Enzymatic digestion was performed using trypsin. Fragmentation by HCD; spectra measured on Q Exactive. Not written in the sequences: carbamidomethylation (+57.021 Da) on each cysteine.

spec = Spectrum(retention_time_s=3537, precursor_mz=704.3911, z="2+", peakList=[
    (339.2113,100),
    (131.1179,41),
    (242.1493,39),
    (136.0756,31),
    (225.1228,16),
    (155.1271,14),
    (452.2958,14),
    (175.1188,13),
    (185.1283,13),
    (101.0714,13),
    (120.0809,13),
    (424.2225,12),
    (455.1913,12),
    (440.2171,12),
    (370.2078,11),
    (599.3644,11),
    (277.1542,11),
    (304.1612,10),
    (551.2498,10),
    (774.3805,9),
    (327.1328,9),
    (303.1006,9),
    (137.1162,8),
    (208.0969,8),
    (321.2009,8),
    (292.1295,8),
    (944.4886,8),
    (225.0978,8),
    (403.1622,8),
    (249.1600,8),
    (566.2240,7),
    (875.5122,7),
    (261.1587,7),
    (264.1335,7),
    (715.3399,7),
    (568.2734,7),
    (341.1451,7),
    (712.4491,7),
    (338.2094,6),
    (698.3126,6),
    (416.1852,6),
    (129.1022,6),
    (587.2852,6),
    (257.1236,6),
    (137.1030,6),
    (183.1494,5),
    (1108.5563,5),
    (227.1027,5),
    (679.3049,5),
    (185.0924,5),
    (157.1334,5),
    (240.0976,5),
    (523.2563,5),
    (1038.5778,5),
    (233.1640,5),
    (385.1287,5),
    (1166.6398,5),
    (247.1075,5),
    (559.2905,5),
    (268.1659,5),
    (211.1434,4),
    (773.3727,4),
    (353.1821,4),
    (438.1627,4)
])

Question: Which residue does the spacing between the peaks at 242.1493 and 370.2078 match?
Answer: The step is 128.0585; glutamine (Q) has residue mass 128.0586 and matches it.

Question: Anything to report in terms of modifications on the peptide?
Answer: Yes. To report: a heavy SILAC label on K11.

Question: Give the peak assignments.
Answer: 155.1271 [y1] | 339.2113 [y3] | 452.2958 [y4] | 599.3644 [y5] | 712.4491 [y6] | 875.5122 [y7] | 1038.5778 [y8] | 242.1493 [b2] | 370.2078 [b3] | 137.1162 [y1-18] | 321.2009 [y3-18] | 225.1228 [b2-17] | 353.1821 [b3-17] | 679.3049 [b5-17] | 183.1494 [int(IP-28)] | 185.0924 [int(PS)] | 211.1434 [int(IP)] | 233.1640 [int(IF-28)] | 249.1600 [int(YI-28)] | 257.1236 [int(QQ)] | 261.1587 [int(IF)] | 264.1335 [int(QY-28)] | 277.1542 [int(YI)] | 292.1295 [int(QY)] | 327.1328 [int(YY)] | 424.2225 [int(YIF)] | 440.2171 [int(YYI)] | 455.1913 [int(QYY)] | 568.2734 [int(QYYI)] | 587.2852 [int(YYIF)] | 101.0714 [Q immonium] | 120.0809 [F immonium] | 136.0756 [Y immonium]

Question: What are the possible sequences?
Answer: LQQYYIFIPSK[Label:13C(6)15N(2)], 0.99

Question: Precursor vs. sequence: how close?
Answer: The theoretical m/z is 704.3917, which gives an error of -0.9 ppm.

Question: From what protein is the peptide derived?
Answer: Probable ATP-dependent RNA helicase DDX47 (DDX47, Q9H0S4), residues 238 to 248.

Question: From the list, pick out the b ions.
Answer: b2 and b3.